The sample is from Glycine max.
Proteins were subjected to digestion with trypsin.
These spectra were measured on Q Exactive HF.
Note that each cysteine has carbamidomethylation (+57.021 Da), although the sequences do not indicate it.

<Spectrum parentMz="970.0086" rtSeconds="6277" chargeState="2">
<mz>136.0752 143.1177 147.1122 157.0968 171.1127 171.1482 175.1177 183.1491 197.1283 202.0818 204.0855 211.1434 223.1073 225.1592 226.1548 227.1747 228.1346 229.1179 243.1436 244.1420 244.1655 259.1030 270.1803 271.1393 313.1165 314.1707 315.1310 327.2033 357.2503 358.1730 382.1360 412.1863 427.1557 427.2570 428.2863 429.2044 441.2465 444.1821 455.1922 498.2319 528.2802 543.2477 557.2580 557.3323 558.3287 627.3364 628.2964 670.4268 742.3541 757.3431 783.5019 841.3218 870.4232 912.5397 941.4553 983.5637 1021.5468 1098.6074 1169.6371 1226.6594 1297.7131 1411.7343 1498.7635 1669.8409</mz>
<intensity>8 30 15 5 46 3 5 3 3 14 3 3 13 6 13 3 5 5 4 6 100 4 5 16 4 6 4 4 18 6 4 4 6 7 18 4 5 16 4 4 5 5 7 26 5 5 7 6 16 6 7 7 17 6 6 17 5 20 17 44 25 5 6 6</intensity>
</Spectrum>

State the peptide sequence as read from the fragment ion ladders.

The precursor at m/z 970.0086 with charge 2+ has a neutral mass of 1938.003 Da.

y series, reading in from the C-terminus, initial value water plus a proton (19.018):
y1 147.1122: +128.0944 = K
y2 244.1655: +97.0533 = P
y3 357.2503: +113.0848 = L/I
y4 428.2863: +71.0360 = A
y5 557.3323: +129.0460 = E
y6 670.4268: +113.0945 = L/I
y7 783.5019: +113.0751 = L/I
y8 912.5397: +129.0378 = E
y9 983.5637: +71.0240 = A
y10 1098.6074: +115.0437 = D
y11 1169.6371: +71.0297 = A
y12 1226.6594: +57.0223 = G
y13 1297.7131: +71.0537 = A
y(n) 1669.8409: +372.1278 = an unresolved gap
Remainder from the last y ion to MH+: 269.17 = a gap (could be L/I + R, in either order)

Beginning at a proton (1.007), read the b ions from the N-terminus:
b2 171.1127: +170.1054 = a gap (could be A + V, or G + L/I, in either order)
b3 270.1803: +99.0676 = V
b4 327.2033: +57.0230 = G
b5 441.2465: +114.0432 = N
b6 528.2802: +87.0337 = S

Joining the ladders at b 528.2802 and y 1297.7131: 114.02 = N

Together the steps give [170.1054]VGNSNAGADAELLEALPK, with each open stretch written as its mass. Mass does not tell L from I, so L stands for either.

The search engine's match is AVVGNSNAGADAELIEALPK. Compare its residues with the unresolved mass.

Gap 170.1054 -> AV (170.106)
The peptide's calculated mass is 1938.006 Da.

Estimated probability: 99%
Labelled peaks:
143.1177 → a_2
147.1122 → y_1
157.0968 → internal VG
171.1127 → b_2
183.1491 → internal LP-CO
202.0818 → internal NS
211.1434 → internal LP
226.1548 → y_2-H2O
227.1747 → internal LI
244.1655 → y_2
259.1030 → internal GNS
270.1803 → b_3
271.1393 → internal VGN
314.1707 → internal AEL
315.1310 → internal AGAD
327.2033 → b_4
357.2503 → y_3
358.1730 → internal VGNS
427.2570 → internal AELI
428.2863 → y_4
441.2465 → b_5
528.2802 → b_6
557.3323 → y_5
670.4268 → y_6
783.5019 → y_7
912.5397 → y_8
983.5637 → y_9
1098.6074 → y_10
1169.6371 → y_11
1226.6594 → y_12
1297.7131 → y_13
1411.7343 → y_14
1498.7635 → y_15
1669.8409 → y_17